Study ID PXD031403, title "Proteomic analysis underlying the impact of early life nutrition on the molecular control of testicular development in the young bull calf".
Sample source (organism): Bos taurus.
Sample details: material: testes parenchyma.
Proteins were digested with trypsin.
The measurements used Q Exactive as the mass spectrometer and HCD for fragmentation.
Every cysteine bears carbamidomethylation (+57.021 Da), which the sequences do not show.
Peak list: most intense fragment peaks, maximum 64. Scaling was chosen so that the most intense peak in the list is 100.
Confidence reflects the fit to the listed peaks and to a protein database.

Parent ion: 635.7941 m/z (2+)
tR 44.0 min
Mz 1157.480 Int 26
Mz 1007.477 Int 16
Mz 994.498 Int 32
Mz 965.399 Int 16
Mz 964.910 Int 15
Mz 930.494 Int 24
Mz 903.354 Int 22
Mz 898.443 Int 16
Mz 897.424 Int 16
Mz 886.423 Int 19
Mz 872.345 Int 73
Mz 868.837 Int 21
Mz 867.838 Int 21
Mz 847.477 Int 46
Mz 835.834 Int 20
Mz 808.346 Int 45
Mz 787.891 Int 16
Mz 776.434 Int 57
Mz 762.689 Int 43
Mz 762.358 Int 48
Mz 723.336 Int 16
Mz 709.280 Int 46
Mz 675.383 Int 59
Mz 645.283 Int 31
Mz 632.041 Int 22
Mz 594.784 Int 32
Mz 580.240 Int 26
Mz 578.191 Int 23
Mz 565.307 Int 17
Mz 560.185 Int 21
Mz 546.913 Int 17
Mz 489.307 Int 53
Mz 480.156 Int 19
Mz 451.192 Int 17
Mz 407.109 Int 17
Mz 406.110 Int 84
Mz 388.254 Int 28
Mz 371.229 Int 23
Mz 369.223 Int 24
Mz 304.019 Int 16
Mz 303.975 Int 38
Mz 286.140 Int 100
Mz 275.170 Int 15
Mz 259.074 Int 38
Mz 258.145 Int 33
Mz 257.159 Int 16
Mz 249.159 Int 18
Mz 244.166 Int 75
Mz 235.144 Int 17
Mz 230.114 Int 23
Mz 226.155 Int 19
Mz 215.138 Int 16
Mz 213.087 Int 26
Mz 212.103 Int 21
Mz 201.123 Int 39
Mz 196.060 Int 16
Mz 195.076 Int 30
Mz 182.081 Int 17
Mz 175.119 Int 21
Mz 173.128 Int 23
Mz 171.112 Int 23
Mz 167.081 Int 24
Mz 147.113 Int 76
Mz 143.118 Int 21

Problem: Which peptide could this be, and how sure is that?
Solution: EM(+15.99)M(+15.99)ATWTLQK
P(correct): 99%

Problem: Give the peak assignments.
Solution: [(406.110, "b3-H2O"), (147.113, "y1"), (675.383, "y5"), (776.434, "y6"), (489.307, "y4"), (847.477, "y7"), (259.074, "b2-H2O"), (258.145, "y2-NH3"), (994.498, "y8"), (388.254, "y3"), (213.087, "b2-CH4SO"), (371.229, "y3-NH3"), (578.191, "b5-H2O"), (257.159, "y2-H2O"), (275.170, "y2")]
Probably co-isolated: LGDLYEEEM(+15.99)R (2+, m/z 635.78): b2 171.112, y1 175.119, b3 286.140, y4 580.240, y5 709.280, y6 872.345, y9 1157.480